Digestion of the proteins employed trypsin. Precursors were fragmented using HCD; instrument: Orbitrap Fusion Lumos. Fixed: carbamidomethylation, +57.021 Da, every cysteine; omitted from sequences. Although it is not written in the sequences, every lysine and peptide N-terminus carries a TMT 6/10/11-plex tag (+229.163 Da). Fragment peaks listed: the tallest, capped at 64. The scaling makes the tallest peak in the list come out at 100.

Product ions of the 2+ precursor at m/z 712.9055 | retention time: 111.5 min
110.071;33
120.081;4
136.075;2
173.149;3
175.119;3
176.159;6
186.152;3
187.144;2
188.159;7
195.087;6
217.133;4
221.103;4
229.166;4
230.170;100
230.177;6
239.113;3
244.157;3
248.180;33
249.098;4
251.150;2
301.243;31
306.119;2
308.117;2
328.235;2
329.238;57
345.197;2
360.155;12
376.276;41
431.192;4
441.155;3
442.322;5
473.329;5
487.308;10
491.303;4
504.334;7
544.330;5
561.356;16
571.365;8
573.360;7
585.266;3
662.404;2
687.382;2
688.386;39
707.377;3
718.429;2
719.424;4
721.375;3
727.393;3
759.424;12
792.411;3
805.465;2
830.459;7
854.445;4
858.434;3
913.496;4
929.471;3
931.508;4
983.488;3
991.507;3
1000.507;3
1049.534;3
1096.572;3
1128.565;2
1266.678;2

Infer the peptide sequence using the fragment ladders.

For precursor m/z 712.9055 and charge 2+: neutral mass 1423.796 Da.

The y ions, taken from the C-terminus, build up from water plus a proton (19.018):
y1 376.276: +357.258 = K(+229.16)
y2 491.303: +115.027 = D
y4 707.377: +216.074 = a gap that could be D + T, or E + S
y5 854.445: +147.068 = F
y6 983.488: +129.043 = E
y7 1096.572: +113.084 = L/I
MH+ exceeds the last y ion by 328.23, corresponding to V with the terminal +229.16

b series, reading in from the N-terminus, initial value a proton (1.007):
b1 329.238: +328.231 = V with the terminal +229.16
b2 442.322: +113.084 = L/I
b3 571.365: +129.043 = E
b4 718.429: +147.064 = F
b5 805.465: +87.036 = S
b7 1049.534: +244.069 = a gap that could be D + E, or M(+15.99) + P
From the final b ion to the full peptide (MH+, water subtracted): 357.26 = K(+229.16)

The complement of y 491.303 lies 129.04 from b 805.465: E

The matched peptide reads VIEFSEDK and has a calculated mass of 1423.796 Da. Telling L from I takes more than these masses.

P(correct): 0.99
Identified fragments: 230.170 is cleaved tag; 329.238 is b1; 376.276 is y1; 301.243 is a1; 571.365 is b3; 442.322 is b2; 120.081 is imm. F; 854.445 is y5; 491.303 is y2; 1096.572 is y7; 983.488 is y6; 707.377 is y4; 1049.534 is b7; 805.465 is b5; 718.429 is b4